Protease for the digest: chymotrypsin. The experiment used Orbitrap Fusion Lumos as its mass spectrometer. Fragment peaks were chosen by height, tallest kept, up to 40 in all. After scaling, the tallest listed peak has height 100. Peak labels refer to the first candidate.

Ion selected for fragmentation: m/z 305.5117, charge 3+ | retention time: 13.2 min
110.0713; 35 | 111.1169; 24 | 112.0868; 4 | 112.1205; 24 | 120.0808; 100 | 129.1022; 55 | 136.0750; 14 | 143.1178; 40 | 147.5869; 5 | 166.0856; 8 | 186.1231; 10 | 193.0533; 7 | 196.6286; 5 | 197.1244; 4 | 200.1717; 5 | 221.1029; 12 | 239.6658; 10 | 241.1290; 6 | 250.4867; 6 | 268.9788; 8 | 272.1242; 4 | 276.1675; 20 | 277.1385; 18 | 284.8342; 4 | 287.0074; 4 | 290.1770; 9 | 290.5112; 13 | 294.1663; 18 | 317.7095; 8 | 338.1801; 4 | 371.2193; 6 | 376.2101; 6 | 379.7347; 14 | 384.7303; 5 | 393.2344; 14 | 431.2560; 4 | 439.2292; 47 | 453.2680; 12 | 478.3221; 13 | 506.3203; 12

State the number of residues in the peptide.
Its length is 7 residues.

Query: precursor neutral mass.
913.513 Da [(m/z − 1.00728) × 3].

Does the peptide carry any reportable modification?
No, nothing to report.

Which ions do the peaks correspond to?
120.0808 [immonium F]; 110.0713 [immonium H]; 294.1663 [b2]; 277.1385 [b2-NH3]; 393.2344 [b3]; 478.3221 [a4]; 506.3203 [b4]; 166.0856 [y1]; 317.7095 [b5++]; 376.2101 [b3-NH3]; 147.5869 [b2++]; 112.0868 [immonium R-NH3]

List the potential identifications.
HRVIKDF
Certainty: 98%

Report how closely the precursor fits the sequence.
m/z (calc) = 305.5117; error = -0.1 ppm.